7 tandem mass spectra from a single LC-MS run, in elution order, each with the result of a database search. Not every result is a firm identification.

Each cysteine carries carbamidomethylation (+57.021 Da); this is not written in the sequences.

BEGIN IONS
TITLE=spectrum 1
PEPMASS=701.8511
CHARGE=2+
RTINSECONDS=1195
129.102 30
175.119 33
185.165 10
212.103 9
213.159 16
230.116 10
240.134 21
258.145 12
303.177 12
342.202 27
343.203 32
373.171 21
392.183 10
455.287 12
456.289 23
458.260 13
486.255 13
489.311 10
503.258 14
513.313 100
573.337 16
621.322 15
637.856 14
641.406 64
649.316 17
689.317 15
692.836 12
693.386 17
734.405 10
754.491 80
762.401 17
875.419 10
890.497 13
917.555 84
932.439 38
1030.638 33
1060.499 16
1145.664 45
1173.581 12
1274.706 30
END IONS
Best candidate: QTLQGSVADAEQR
How sure: near certain
Other possibilities: none close
Error: +2.0 ppm
Backbone bonds with an ion: 8 of 12
Peaks accounted for: 175.12 is y1+; 212.10 is b2-H2O+; 230.12 is b2+; 240.13 is int. SVA-H2O; 258.15 is int. SVA; 303.18 is y2+; 373.17 is int. SVAD; 503.26 is y4+; 689.32 is y6+; 692.84 is precursor-H2O++; 875.42 is y8+; 932.44 is y9+; 1060.50 is y10+; 1173.58 is y11+

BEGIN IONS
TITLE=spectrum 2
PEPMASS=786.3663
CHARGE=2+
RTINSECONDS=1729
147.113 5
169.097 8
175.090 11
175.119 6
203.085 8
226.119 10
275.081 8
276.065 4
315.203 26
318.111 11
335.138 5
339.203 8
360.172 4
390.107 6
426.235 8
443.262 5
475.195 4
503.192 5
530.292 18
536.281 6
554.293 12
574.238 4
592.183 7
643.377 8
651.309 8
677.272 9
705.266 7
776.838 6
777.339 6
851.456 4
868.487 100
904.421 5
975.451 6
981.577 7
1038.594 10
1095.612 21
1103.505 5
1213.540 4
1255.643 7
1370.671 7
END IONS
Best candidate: none found

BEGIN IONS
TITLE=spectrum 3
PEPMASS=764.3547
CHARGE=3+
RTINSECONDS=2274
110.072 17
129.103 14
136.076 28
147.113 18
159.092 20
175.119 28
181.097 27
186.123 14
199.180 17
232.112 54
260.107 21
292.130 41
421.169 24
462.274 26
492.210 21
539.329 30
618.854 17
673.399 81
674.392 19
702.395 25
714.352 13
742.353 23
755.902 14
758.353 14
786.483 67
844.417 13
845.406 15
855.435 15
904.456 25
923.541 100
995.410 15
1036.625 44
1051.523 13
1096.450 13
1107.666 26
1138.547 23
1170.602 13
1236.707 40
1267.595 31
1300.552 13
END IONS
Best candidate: QCWEVNPDN(deam)RPTFAGIEEK
How sure: long shot
Other possibilities: QCWEVN(deam)PDNRPTFAGIEEK (long shot); DSLMELSHLSNCESIPTTEK (long shot)
Peaks accounted for for the leading candidate: 129.10 is y1-H2O+; 147.11 is y1+; 159.09 is Imm-W; 758.35 is precursor-H2O+++; 844.42 is y15++; 1300.55 is b10+

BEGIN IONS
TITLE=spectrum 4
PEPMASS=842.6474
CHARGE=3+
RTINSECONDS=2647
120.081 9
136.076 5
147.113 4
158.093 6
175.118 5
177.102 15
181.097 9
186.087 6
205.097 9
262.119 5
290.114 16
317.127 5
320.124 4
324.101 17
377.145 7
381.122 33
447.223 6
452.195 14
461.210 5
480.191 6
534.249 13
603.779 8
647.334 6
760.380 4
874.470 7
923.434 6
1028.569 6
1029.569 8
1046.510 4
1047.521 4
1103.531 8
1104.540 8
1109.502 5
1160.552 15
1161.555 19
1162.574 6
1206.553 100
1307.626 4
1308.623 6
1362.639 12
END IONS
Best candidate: unidentified

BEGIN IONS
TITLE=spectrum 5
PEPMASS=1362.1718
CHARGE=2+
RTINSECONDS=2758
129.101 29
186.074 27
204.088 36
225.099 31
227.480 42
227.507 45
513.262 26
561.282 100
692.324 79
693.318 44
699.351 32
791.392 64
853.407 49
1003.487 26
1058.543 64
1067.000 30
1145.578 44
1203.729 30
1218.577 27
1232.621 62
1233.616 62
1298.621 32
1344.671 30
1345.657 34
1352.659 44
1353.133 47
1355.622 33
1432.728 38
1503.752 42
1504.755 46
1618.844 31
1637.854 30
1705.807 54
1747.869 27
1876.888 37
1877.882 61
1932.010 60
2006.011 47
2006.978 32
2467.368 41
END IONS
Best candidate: TITSQWKEEDASLSSPAVVMPTMGR with an M+2 precursor
How sure: very likely
Other possibilities: none close
Backbone bonds with an ion: 10 of 24
Peaks accounted for: 513.26 is b5-H2O+; 561.28 is y5+; 692.32 is y6+; 699.35 is b6-H2O+; 791.39 is y7+; 1058.54 is y10+; 1145.58 is y11+; 1218.58 is b10+; 1232.62 is y12+; 1233.62 is y12+ iso1; 1352.66 is precursor-NH3++; 1432.73 is y14+; 1503.75 is y15+; 1504.76 is y15+ iso1; 1747.87 is y17+; 1876.89 is y18+; 1877.88 is y18+ iso1

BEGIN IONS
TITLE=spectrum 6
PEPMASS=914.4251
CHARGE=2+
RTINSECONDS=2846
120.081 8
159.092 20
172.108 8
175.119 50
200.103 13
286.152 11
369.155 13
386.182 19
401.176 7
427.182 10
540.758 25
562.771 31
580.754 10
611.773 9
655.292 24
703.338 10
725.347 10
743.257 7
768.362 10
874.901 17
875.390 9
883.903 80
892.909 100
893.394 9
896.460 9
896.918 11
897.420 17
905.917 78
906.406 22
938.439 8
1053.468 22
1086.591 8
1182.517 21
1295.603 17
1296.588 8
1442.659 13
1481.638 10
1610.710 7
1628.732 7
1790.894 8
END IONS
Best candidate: QAWFIEN(deam)EEQEYIK
How sure: very likely
Other possibilities: none close
Error: -0.4 ppm
Backbone bonds with an ion: 6 of 13
Peaks accounted for: 120.08 is Imm-F; 159.09 is Imm-W; 172.11 is a2+; 200.10 is b2+; 369.16 is b3-NH3+; 386.18 is b3+; 905.92 is precursor-NH3++; 938.44 is y7+; 1053.47 is y8+; 1182.52 is y9+; 1295.60 is y10+; 1442.66 is y11+; 1610.71 is y12-H2O+; 1628.73 is y12+

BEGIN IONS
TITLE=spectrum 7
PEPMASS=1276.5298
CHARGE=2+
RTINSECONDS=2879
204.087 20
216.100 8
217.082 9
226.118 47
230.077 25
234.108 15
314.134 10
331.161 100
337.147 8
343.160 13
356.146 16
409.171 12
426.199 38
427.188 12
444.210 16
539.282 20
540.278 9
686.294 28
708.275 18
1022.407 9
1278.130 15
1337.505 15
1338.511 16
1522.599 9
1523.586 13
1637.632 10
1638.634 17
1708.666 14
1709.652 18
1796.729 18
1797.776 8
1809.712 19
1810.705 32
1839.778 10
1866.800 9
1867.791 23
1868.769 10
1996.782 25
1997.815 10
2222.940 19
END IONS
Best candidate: DNLTLWTADNAGEEGGEAPEEPQS, carrying a sodium ion in place of a proton (+21.982 Da) at an undetermined site
How sure: very likely
Other possibilities: none close
Peaks accounted for: 216.10 is y2-H2O+; 217.08 is y2-NH3+; 226.12 is int. PQ; 230.08 is b2+; 234.11 is y2+; 314.13 is y3-NH3+; 331.16 is y3+; 343.16 is b3+; 356.15 is int. PEE; 426.20 is b4-H2O+; 427.19 is b4-NH3+; 444.21 is b4+; 539.28 is b5-H2O+; 686.29 is y6+; 1022.41 is y10+; 1337.51 is y13+; 1338.51 is y13+ iso1; 1522.60 is y15+; 1637.63 is y16+; 1638.63 is y16+ iso1; 1708.67 is y17+; 1809.71 is y18+; 1810.71 is y18+ iso1; 1866.80 is b18+

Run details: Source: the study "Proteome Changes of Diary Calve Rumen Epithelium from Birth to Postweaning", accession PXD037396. This one is from Bos taurus. Rumen epithelium ground in liquid nitrogen, lysed in urea buffer, reduced, alkylated, acetone precipitated, trypsin digested and C18 desalted. Label-free nanoLC-MS/MS on a C18 column with a Q Exactive HF, data-dependent top-40 HCD. Sample details: strain: Holstein; material: rumen epithelium. Proteins were digested with trypsin. Spectra from Q Exactive HF, fragmentation method HCD.